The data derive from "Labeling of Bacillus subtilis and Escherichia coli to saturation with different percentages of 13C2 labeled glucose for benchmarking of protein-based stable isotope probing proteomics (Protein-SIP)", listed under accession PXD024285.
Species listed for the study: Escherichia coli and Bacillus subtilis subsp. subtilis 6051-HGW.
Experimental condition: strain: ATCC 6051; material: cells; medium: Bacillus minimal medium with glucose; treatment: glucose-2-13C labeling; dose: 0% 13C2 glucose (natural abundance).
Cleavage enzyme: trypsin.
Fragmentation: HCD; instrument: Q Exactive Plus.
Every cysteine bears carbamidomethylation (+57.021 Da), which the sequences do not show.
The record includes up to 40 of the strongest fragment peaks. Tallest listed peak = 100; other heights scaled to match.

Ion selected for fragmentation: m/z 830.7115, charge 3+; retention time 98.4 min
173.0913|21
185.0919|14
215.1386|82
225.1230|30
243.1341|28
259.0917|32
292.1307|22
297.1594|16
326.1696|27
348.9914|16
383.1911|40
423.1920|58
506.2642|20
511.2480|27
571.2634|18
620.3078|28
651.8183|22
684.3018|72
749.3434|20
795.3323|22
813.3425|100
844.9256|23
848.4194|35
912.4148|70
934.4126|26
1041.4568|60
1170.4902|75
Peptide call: ELTGAGFEELTTAEEVENFM[Oxidation]EK
Assignment confidence: 0.90
Modifications: oxidation on M20
Chemical formula: C107H164N24O42S
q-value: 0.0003
Species: Bacillus subtilis
Residues the ladder does not order: E1-L2, T3-E9, L10-A13, N18-F19, M20-K22
Interpreted peaks: internal-TA (173.0913), a2 (215.1386), b2-H2O (225.1230), b2 (243.1341), internal-EE (259.0917), b3-H2O (326.1696), b4-H2O (383.1911), y3 (423.1920), y4-CH4SO (506.2642), b6-H2O (511.2480), y5-CH4SO (620.3078), y5 (684.3018), y6-CH4SO (749.3434), y6-H2O (795.3323), y6 (813.3425), y7-CH4SO (848.4194), y7 (912.4148), b9 (934.4126), y8 (1041.4568), y9 (1170.4902)